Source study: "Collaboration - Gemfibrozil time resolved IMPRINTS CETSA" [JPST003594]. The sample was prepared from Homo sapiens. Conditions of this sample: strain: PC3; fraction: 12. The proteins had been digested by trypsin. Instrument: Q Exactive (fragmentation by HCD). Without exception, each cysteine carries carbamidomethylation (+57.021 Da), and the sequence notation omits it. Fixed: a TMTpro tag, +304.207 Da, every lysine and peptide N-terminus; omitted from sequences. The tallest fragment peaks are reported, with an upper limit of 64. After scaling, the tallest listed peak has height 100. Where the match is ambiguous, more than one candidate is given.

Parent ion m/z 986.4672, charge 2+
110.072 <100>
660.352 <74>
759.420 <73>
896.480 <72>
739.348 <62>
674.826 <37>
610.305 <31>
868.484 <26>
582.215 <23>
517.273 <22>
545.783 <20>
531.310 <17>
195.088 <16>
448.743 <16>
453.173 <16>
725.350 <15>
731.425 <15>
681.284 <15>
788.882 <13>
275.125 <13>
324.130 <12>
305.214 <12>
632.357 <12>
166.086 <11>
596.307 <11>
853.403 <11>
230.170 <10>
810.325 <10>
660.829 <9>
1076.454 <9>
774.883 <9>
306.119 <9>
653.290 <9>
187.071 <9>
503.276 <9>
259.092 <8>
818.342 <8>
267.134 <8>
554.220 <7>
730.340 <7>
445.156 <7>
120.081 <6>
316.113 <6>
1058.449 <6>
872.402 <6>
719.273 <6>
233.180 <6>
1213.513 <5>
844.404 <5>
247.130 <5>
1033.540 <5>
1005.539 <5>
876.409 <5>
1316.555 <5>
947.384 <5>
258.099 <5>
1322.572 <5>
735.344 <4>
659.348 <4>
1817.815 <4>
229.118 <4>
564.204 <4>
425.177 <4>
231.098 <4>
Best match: PEEVHHGEEEVETF - 0.99
Elemental formula: C80[13C]7H127N19[15N]2O31 | Calculated mass: 1970.9182 Da | Error: +0.8 ppm | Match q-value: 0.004 | Cleavage: one end was not made by the enzyme | Order not fixed by the main ion series: P1-E2
Matched peaks: imm. H 110.07, b3 660.35, b4 759.42, b5 896.48, b10^2+ 739.35, b9^2+ 674.83, b8^2+ 610.31, a5 868.48, b7^2+ 545.78, b2 531.31, int(HG) 195.09, int(HGEE) 453.17, a4 731.43, b11^2+ 788.88, int(HH) 275.13, int(HGE) 324.13, tag ion 305.21, a3 632.36, y1 166.09, b12^2+ 853.40, y9 1076.45, int(HGE-18) 306.12, int(GE) 187.07, int(EE) 259.09, y2 267.13, b10-18^2+ 730.34, int(GEEE) 445.16, imm. F 120.08, int(GEE) 316.11, y9-18 1058.45, y10 1213.51, b12-18^2+ 844.40, int(HH-28) 247.13, b6 1033.54, a6 1005.54, int(EV) 229.12, int(ET) 231.10